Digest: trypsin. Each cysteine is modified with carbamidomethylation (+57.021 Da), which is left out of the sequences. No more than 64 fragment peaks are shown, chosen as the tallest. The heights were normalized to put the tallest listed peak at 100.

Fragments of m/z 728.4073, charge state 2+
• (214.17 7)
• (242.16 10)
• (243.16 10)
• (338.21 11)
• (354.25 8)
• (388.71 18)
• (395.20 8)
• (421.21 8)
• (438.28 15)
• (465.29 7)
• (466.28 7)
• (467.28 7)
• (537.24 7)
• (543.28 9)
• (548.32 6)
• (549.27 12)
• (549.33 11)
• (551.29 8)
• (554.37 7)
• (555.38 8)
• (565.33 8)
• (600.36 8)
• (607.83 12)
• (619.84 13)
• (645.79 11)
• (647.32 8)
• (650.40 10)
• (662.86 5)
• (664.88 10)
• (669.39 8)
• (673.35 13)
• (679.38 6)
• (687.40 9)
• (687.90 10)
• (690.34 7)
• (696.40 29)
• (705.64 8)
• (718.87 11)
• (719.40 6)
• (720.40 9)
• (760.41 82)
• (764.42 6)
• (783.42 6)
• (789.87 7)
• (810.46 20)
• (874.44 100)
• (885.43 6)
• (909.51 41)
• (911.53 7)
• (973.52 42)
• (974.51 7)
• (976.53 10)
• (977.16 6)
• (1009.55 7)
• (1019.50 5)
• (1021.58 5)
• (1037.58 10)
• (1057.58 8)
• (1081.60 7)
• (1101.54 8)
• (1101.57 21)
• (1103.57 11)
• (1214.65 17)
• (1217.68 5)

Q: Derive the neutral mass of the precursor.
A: The value is 1454.800 Da, the product of (m/z − 1.00728) and 2.

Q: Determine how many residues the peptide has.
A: It has 12 residues.

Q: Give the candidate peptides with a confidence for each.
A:
1. QLIQVNPDILM(ox)R [confident]

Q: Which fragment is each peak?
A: 874.44: y7; 760.41: y6; 973.52: y8; 696.40: b6; 1101.57: y9; 1214.65: y10; 607.83: y10²⁺; 338.21: b3-NH3; 1037.58: y9-CH4SO; 565.33: b5-NH3; 551.29: y9²⁺; 465.29: b4-H2O; 719.40: precursor-H2O²⁺; 548.32: y4; 679.38: b6-NH3; 1021.58: b9; 1217.68: b11-CH4SO

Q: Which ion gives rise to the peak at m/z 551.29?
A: m/z 551.29, ion y9²⁺, the last 9 residues (QVNPDILMR), charge 2+.

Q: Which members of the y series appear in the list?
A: y4, y6, y7, y8, y9 and y10.

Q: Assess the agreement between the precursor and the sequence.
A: The computed m/z is 728.4030; the error is therefore +5.8 ppm.